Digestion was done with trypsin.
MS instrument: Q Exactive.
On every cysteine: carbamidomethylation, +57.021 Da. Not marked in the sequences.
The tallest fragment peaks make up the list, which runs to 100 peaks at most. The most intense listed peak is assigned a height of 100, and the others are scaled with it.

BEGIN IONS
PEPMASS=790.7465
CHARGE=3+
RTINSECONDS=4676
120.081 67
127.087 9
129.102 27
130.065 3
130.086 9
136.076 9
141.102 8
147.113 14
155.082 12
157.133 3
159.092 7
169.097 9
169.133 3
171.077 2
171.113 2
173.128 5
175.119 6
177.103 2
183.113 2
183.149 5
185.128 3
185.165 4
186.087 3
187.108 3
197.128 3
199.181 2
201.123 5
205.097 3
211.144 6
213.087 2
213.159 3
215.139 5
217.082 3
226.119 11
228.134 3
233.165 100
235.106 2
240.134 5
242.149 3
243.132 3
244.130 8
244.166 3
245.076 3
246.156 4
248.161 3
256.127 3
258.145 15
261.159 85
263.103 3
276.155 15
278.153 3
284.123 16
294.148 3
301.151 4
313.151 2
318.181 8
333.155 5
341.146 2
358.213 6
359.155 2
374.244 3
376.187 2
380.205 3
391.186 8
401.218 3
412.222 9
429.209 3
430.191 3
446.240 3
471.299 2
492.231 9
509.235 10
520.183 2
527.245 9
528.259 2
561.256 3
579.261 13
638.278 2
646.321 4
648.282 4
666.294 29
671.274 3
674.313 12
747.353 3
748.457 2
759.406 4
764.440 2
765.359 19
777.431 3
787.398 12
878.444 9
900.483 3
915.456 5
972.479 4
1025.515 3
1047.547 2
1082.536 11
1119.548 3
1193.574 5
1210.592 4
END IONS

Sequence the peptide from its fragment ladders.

A precursor at m/z 790.7465 with charge 3+ means a neutral mass of 2369.218 Da.

Beginning at water plus a proton (19.018), read the y ions from the C-terminus:
y1 147.113: +128.095 = K
y2 276.155: +129.042 = E
y3 391.186: +115.031 = D
y4 492.231: +101.045 = T
y5 579.261: +87.030 = S
y6 666.294: +87.033 = S
y7 765.359: +99.065 = V
y8 878.444: +113.085 = L/I
y9 1025.515: +147.071 = F
y10 1082.536: +57.021 = G
y11 1210.592: +128.056 = Q
Gap from the last y ion to MH+: 1159.63 = a gap (residues unknown)

Beginning at a proton (1.007), read the b ions from the N-terminus:
b2 261.159: +260.152 = possibly F + L/I (order not shown)
b3 374.244: +113.085 = L/I
b4 471.299: +97.055 = P
b? 900.483: +429.184 = a gap (residues unknown)
b? 1047.547: +147.064 = F

Between the cleavages of b 1047.547 and y 1210.592, by the precursor mass: 113.09 = L/I

So far the sequence reads [gap 260.152]LP[gap 429.184]FLQGFLVSSTDEK, with masses in place of the unread parts. Mass does not tell L from I, so L stands for either.

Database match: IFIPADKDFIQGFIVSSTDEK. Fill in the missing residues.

Gap 260.152 -> IF (260.152)
Gap 429.184 -> ADKD (429.186)
The whole peptide comes to 2369.215 Da, against 2369.218 measured.

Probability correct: 99%
Fragment matches:
| m/z | ion |
|---|---|
| 120.081 | imm F |
| 129.102 | y1-H2O |
| 130.086 | y1-NH3 |
| 141.102 | internal PA-CO |
| 147.113 | y1 |
| 169.097 | internal PA |
| 177.103 | internal GF-CO |
| 183.149 | internal IP-CO |
| 185.165 | internal IV-CO |
| 186.087 | internal QG |
| 187.108 | internal VS |
| 205.097 | internal GF |
| 211.144 | internal IP |
| 213.159 | internal IV |
| 217.082 | internal TD |
| 233.165 | a2 |
| 235.106 | internal DF-CO |
| 242.149 | internal IQ |
| 244.130 | internal DK |
| 245.076 | internal DE |
| 258.145 | y2-H2O |
| 261.159 | b2 |
| 263.103 | internal DF |
| 276.155 | y2 |
| 284.123 | internal PAD |
| 318.181 | internal GFI |
| 333.155 | internal QGF |
| 358.213 | internal FIP |
| 359.155 | internal DKD |
| 374.244 | b3 |
| 376.187 | internal DFI |
| 391.186 | y3 |
| 412.222 | internal PADK |
| 430.191 | internal ADKD |
| 446.240 | internal FIQG |
| 471.299 | b4 |
| 492.231 | y4 |
| 527.245 | internal PADKD |
| 561.256 | y5-H2O |
| 579.261 | y5 |
| 648.282 | y6-H2O |
| 666.294 | y6 |
| 674.313 | internal PADKDF |
| 747.353 | y7-H2O |
| 765.359 | y7 |
| 878.444 | y8 |
| 900.483 | b8 |
| 1025.515 | y9 |
| 1047.547 | b9 |
| 1082.536 | y10 |
| 1193.574 | y11-NH3 |
| 1210.592 | y11 |